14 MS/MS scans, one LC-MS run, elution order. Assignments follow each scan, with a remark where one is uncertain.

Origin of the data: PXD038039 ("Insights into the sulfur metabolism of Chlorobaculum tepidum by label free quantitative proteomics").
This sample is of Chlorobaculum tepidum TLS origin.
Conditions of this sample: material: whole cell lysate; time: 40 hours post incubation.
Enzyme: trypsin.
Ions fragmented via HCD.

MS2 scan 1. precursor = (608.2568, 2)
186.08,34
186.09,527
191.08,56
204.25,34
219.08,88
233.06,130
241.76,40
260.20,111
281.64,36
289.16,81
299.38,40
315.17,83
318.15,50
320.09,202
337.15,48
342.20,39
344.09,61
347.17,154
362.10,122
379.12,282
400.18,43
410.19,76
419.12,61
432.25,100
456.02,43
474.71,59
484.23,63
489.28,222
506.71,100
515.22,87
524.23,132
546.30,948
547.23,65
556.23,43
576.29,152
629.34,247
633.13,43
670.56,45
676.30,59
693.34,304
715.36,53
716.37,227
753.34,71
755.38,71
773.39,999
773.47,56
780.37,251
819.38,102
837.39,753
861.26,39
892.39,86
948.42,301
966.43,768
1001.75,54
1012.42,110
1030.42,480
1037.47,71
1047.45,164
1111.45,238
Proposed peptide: no peptide assigned

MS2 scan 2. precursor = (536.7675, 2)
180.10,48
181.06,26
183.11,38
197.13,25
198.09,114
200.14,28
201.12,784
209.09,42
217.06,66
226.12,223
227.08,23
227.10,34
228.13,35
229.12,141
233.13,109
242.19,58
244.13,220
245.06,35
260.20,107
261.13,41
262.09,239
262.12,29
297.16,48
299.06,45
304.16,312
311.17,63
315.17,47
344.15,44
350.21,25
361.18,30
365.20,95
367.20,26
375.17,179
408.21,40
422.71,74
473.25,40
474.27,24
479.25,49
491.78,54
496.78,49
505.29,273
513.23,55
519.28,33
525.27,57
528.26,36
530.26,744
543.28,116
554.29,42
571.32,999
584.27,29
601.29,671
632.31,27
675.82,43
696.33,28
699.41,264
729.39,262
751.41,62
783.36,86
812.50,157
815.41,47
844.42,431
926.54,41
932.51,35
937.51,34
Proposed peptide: no peptide assigned

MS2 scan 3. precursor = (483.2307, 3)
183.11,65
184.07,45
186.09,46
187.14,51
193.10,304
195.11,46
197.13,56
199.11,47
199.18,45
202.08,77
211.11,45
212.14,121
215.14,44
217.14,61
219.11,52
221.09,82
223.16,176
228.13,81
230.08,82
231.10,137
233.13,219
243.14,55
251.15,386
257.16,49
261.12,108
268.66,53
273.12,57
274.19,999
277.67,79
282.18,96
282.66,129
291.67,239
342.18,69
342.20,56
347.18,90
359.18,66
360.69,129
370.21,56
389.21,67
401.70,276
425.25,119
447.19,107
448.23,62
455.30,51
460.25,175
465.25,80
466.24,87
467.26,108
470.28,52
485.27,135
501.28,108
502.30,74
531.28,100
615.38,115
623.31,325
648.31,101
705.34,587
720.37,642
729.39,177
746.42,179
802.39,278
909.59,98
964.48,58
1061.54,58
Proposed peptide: no confident match
A peptide near this m/z would explain some peaks: TGTKPPFPYADVR/3 at m/z 483.59, with y_2 274.19, y_3 389.21, y_4 460.25, b_5 485.27, y_5 623.31, y_6 720.37, b_7 729.39, y_8 964.48, y_9 1061.54

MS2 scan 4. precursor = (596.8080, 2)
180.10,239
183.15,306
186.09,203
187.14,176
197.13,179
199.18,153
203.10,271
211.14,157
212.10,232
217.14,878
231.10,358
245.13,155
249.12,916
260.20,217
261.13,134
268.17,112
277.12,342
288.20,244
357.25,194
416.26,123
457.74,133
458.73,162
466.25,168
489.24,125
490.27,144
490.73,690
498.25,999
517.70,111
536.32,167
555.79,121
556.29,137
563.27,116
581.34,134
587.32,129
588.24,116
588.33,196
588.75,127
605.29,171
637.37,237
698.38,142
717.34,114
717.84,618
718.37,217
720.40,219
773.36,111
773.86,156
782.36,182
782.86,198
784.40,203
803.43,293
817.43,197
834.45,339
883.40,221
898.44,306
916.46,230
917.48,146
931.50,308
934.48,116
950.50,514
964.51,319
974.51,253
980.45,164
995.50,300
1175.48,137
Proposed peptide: unknown

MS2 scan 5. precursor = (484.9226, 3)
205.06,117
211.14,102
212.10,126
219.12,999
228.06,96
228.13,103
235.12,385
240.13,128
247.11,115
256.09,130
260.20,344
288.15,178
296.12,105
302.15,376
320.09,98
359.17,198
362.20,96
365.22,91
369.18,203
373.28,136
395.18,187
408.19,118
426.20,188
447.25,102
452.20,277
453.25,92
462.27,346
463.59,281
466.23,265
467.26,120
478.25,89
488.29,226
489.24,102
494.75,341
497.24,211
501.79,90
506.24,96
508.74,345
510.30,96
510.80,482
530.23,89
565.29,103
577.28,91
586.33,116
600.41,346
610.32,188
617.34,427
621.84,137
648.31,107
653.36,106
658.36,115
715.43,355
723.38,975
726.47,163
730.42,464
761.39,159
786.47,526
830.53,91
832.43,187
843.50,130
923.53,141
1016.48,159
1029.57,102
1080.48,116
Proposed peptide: LEMSGVGYRAELK (30%)
Ions assigned:
- 260.20: y_2
- 497.24: b_9^2+
Looks chimeric with: IPAAADAILEANRK/3 at m/z 484.94, with b_2 211.14, y_4 488.29, b_7 610.32, y_5 617.34, y_6 730.42, y_7 843.50, y_9 1029.57

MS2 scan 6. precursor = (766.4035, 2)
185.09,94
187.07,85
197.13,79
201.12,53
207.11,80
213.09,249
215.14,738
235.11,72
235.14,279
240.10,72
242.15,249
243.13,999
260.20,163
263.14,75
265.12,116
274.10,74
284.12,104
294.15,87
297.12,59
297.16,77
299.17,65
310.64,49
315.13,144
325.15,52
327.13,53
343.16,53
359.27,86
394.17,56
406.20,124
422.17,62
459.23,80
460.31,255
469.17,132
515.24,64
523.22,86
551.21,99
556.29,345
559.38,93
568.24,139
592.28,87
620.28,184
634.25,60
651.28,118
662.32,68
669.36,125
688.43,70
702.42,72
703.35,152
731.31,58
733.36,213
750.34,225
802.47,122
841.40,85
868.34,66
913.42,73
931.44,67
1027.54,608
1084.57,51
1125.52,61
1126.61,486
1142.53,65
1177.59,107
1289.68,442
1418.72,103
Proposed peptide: no peptide assigned

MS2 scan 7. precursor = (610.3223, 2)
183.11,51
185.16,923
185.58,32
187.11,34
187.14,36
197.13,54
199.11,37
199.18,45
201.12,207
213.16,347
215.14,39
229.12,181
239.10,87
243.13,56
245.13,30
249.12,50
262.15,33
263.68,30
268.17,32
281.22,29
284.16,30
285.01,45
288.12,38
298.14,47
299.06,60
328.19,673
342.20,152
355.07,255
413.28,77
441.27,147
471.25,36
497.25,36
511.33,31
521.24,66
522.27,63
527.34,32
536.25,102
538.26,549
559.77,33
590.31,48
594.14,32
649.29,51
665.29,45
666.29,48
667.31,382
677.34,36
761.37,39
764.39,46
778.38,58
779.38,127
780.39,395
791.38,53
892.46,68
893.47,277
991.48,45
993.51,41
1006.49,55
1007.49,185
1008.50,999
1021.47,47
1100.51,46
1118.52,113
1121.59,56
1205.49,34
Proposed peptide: unidentified

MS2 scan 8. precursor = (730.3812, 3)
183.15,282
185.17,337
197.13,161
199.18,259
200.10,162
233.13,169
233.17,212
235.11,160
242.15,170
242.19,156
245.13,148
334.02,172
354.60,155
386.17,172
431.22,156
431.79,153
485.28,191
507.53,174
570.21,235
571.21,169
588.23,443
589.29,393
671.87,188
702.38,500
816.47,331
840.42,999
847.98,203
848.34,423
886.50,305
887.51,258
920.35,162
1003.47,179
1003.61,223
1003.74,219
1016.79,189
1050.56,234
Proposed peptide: no reliable match

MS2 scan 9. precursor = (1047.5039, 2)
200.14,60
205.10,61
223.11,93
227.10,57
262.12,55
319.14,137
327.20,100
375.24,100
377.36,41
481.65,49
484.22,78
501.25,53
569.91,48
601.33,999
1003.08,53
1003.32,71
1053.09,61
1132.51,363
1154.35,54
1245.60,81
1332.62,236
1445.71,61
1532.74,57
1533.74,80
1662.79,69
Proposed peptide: no confident match
A peptide near this m/z would explain some peaks: GFNLESISIGETEDPEISR/2 at m/z 1047.01, with b_2 205.10, b_3 319.14, y_3 375.24, y_5 601.33, y_10 1132.51, y_11 1245.60, y_12 1332.62, y_13 1445.71, y_14 1532.74

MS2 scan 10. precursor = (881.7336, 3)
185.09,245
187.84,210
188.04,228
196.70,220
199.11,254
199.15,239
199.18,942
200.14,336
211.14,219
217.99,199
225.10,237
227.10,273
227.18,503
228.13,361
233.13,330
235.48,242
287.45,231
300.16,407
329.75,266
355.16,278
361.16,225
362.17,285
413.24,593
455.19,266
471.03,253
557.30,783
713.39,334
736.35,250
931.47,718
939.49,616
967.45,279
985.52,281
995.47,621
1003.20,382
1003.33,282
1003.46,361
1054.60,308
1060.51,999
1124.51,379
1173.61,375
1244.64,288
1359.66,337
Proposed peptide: no confident match

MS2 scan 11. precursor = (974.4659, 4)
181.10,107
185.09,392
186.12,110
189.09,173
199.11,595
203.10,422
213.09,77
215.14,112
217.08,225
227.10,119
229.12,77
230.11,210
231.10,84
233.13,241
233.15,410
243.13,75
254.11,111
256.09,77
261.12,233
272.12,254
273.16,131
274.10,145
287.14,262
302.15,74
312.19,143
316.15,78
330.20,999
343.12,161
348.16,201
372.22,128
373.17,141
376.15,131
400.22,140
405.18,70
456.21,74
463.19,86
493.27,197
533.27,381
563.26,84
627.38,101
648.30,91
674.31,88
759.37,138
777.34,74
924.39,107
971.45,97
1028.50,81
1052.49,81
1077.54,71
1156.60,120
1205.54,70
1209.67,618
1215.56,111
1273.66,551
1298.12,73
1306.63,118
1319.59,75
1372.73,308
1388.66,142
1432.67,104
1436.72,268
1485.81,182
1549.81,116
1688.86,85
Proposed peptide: TTSEGSIDPYSGKPEPDYANLKKPGFFNMTEYPTL (60%)
Ions assigned:
- 233.15: y_2
- 330.20: y_3
- 493.27: y_4
- 1319.59: y_11
- 203.10: b_2
- 215.14: y_2-18
- 312.19: y_3-18
- 185.09: b_2-18
- 272.12: b_3-18
- 256.09: internal SEG-18
- 273.16: internal SGK
- 274.10: internal SEG
- 302.15: internal PGF
- 316.15: internal SID
- 348.16: internal PYS
- 373.17: internal GSID
- 376.15: internal DPY
- 405.18: internal PYSG
- 463.19: internal DPYS
- 533.27: internal PYSGK
- 563.26: internal PGFFN
- 674.31: internal PDYANL
Looks chimeric with: TQGIIYPVM(+15.99)MATPELIR/2 at m/z 975.02, with b_2 230.11, b_3 287.14, b_4 400.22, y_5 627.38, y_9 1077.54, y_11 1273.66, y_12 1436.72, y_13 1549.81

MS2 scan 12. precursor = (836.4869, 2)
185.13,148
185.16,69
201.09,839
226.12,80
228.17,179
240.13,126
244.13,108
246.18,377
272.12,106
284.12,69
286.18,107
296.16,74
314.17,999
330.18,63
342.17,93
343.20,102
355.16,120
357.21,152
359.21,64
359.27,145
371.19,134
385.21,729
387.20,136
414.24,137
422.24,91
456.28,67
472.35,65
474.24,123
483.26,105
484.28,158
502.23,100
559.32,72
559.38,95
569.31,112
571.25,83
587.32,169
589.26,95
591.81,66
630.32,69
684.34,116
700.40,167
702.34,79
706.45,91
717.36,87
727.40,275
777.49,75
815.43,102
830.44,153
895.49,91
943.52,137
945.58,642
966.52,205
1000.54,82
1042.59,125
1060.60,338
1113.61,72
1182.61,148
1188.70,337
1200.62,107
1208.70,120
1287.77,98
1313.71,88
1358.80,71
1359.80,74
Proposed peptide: DKVALFAGALQARGVR (30%)
Ions assigned:
- 244.13: b_2
- 343.20: b_3
- 414.24: b_4
- 226.12: b_2-18

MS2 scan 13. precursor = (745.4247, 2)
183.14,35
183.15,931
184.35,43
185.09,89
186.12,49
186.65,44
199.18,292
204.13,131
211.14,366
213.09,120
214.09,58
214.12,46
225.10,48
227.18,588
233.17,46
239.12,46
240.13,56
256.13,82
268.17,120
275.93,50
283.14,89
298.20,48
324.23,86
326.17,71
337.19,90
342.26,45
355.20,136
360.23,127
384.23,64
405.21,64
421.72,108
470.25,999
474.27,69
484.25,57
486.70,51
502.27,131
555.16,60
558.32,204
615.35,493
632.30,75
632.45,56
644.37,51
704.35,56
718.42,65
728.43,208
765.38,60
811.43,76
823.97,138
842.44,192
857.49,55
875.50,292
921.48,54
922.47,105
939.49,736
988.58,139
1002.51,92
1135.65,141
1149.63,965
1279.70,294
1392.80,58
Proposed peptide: not identified

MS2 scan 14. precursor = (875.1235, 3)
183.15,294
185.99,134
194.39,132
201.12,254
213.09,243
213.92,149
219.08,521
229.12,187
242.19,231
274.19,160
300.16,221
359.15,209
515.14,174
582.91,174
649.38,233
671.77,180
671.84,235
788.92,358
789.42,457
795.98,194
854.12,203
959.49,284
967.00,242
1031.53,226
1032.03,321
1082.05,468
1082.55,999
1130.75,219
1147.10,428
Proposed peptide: no confident match